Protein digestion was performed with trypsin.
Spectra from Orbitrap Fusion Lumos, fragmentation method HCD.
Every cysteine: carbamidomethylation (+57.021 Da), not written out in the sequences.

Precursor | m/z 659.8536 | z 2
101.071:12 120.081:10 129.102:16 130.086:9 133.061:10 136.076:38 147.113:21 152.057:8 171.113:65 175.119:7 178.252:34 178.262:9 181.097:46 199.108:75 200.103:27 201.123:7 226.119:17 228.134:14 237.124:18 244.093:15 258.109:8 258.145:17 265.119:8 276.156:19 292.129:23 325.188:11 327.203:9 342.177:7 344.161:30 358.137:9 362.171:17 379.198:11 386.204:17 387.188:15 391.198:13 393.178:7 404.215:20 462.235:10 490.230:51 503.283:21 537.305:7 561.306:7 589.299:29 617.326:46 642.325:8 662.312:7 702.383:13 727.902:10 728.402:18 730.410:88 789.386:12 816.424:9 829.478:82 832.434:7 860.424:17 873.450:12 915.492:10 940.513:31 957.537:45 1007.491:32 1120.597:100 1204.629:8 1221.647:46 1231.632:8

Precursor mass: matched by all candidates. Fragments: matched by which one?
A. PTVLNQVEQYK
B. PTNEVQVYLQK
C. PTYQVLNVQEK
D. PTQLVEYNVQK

Answer: C, PTYQVLNVQEK.

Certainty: 99%
Assignments: 101.071 [Imm-Q], 129.102 [y1-H2O], 130.086 [y1-NH3], 136.076 [Imm-Y], 147.113 [y1], 171.113 [a2], 181.097 [b2-H2O], 199.108 [b2], 228.134 [int QV], 237.124 [int TY-CO], 258.109 [int QE], 258.145 [y2-H2O], 265.119 [int TY], 276.156 [y2], 292.129 [int YQ], 327.203 [int VLN], 342.177 [int NVQ], 344.161 [b3-H2O], 362.171 [b3], 386.204 [y3-H2O], 387.188 [y3-NH3], 391.198 [int YQV], 393.178 [int TYQ], 404.215 [y3], 462.235 [a4], 490.230 [b4], 503.283 [y4], 561.306 [a5], 589.299 [b5], 617.326 [y5], 702.383 [b6], 730.410 [y6], 816.424 [b7], 829.478 [y7], 915.492 [b8], 940.513 [y8-NH3], 957.537 [y8], 1120.597 [y9], 1204.629 [y10-NH3], 1221.647 [y10]